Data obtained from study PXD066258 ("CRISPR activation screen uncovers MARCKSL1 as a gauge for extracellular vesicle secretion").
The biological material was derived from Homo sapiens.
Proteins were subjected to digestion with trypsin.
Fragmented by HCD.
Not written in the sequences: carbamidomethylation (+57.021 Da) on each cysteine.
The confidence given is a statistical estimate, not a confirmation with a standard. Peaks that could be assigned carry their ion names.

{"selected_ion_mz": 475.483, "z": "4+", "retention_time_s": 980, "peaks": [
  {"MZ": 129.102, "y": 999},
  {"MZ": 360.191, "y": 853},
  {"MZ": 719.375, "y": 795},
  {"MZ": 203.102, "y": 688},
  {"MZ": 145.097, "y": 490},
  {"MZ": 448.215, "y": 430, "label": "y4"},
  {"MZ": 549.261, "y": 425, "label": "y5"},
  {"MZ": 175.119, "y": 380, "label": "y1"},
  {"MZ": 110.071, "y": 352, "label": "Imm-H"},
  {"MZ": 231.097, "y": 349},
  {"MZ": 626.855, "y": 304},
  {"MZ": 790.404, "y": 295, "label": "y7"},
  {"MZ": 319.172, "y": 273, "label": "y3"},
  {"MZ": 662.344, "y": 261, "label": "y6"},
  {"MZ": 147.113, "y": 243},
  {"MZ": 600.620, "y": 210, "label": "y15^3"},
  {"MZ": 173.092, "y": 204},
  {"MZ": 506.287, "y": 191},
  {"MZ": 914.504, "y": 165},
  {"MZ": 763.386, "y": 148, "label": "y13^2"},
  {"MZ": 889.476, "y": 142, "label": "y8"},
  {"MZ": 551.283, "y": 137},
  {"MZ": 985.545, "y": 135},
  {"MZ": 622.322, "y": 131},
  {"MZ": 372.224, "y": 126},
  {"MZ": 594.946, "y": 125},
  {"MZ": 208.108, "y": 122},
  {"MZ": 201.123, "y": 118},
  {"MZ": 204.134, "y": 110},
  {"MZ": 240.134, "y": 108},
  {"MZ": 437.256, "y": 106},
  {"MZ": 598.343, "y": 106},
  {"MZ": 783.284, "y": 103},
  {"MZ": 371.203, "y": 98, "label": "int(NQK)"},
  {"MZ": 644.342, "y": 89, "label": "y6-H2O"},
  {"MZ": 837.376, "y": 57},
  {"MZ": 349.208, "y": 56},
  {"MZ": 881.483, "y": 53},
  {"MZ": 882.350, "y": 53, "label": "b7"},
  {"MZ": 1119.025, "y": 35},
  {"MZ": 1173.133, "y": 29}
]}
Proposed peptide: VCNHENQKVQLTEGSR (99%)
Monoisotopic mass: 1897.9065 Da
Bonds covered: 10 of 15
Observed mass: 1897.903 Da
Residues the ladder does not order: C2-N3, H4-Q7, G14-S15